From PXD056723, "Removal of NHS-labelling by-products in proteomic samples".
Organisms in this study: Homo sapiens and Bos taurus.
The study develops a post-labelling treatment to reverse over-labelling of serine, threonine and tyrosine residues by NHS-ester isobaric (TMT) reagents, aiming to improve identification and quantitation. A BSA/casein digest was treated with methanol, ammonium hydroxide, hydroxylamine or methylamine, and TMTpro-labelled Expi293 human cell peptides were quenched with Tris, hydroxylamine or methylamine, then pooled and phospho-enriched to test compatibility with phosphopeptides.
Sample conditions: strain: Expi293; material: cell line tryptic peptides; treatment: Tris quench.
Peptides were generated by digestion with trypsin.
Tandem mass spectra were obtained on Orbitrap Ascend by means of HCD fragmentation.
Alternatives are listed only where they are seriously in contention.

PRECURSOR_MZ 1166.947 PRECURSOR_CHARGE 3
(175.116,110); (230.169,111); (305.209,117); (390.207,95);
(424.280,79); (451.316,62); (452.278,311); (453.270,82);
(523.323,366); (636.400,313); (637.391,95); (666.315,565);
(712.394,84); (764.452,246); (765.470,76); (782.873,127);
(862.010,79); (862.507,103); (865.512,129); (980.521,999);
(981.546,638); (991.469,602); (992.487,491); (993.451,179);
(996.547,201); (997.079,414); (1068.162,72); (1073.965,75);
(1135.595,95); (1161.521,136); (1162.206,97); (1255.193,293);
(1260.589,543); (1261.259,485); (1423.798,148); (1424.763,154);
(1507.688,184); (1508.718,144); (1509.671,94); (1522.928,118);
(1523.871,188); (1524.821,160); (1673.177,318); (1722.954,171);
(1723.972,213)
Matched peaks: 175.116 -> y_1, 390.207 -> y_3, 424.280 -> a_1, 452.278 -> b_1, 523.323 -> b_2, 636.400 -> b_3, 666.315 -> y_5, 712.394 -> y_9(2+), 764.452 -> b_4, 865.512 -> b_5, 980.521 -> b_6, 991.469 -> y_8, 1423.798 -> y_9, 1722.954 -> y_12, 1723.972 -> y_12+i
Ranked matches: {"[TMTpro]-FAIQTDPNSNDGLVTVVK[TMTpro]PIDFETNR": "90%"}
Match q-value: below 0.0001
Residues the ladder does not order: P7-V14, T15-V17, P19-D21, F22-E23, T24-N25